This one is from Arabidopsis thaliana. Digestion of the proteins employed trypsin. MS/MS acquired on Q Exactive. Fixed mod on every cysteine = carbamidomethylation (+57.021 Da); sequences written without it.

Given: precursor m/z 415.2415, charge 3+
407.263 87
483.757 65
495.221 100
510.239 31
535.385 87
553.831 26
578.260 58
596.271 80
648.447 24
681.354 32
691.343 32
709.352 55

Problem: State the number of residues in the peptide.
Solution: 10 amino acid residues.

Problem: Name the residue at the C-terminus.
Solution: It is lysine (K).

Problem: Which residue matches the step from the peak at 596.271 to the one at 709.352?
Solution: The residue matching the gap of 113.081 is leucine or isoleucine (L/I), residue mass 113.084.

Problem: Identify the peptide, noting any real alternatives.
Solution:
1. HIDETLKFLK (prob. 0.99)

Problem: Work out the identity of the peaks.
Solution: b4 = 495.221, y3 = 407.263, b5 = 596.271, b8-H2O++ = 483.757, b5-H2O = 578.260, b6 = 709.352, b6-H2O = 691.343, a6 = 681.354, y9++ = 553.831, y5 = 648.447

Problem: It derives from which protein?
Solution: Peroxiredoxin Q, chloroplastic (PRXQ, Q9LU86), residues 205 to 214; it is shared, with other genes numbering 2.

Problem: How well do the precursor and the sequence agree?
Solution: The calculated m/z is 415.2397, so the error is +4.4 ppm.

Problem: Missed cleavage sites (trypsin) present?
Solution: 1 missed, following K7.

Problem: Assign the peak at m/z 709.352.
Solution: The ion b6 gives the peak at m/z 709.352; it corresponds to the first 6 residues (HIDETL), charge 1+.